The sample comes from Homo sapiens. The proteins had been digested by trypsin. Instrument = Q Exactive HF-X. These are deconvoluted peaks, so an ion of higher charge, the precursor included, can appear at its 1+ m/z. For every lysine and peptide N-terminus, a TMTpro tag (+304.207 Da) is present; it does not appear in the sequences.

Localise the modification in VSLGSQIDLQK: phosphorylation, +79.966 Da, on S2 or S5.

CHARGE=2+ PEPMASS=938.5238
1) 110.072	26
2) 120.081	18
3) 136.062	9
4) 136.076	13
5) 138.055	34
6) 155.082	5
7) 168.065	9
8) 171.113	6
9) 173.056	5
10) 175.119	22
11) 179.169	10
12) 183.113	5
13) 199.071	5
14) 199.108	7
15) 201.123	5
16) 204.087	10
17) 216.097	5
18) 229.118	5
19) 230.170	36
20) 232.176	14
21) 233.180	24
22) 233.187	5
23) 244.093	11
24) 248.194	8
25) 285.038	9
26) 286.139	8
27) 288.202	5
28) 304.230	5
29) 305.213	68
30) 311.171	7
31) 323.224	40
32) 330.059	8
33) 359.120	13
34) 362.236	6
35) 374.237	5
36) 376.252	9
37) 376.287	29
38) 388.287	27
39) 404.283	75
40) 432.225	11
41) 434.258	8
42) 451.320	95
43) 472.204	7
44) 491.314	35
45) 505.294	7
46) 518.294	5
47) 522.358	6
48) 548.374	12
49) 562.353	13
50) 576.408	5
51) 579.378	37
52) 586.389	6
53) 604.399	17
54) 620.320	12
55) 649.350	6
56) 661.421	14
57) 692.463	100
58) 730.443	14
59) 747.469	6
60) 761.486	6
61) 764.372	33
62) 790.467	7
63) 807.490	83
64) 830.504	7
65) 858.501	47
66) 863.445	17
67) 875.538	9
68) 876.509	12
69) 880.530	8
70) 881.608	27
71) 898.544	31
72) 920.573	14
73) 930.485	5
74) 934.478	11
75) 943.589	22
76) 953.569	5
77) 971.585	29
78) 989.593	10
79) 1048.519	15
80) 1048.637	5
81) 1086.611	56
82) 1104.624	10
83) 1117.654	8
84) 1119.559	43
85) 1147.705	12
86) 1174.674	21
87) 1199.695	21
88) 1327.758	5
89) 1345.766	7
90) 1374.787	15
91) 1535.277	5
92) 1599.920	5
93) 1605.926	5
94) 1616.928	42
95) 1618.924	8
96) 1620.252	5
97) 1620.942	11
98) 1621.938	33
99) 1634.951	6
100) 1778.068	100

Localized to S5: VSLGS[+79.9663]QIDLQK. There is a fit between b2 at 491.314, b3 at 604.399 and b4 at 661.421 and S5, and none between b2 at 491.314, b3 at 604.399 and b4 at 661.421 and S2.

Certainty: secure, 99%
Marked peaks: 451.320 is y1 +K | 579.378 is y2 +Q | 692.463 is y3 +L | 807.490 is y4 +D | 920.573 is y5 +I | 1048.637 is y6 +Q | 404.283 is b1 +V | 491.314 is b2 +S | 604.399 is b3 +L | 661.421 is b4 +G | 562.353 is y2-NH3 | 790.467 is y4-NH3 | 1117.654 is y7-H3PO4 | 1174.674 is y8-H3PO4 | 1374.787 is y10-H3PO4 | 586.389 is b3-H2O | 730.443 is b5-H3PO4 | 858.501 is b6-H3PO4 | 971.585 is b7-H3PO4 | 1086.611 is b8-H3PO4 | 1199.695 is b9-H3PO4 | 1327.758 is b10-H3PO4 | 376.287 is a1 | 576.408 is a3 | 171.113 is int(LG) | 183.113 is int(SL-H2O) | 201.123 is int(SL) | 229.118 is int(ID) | 305.213 is tag ion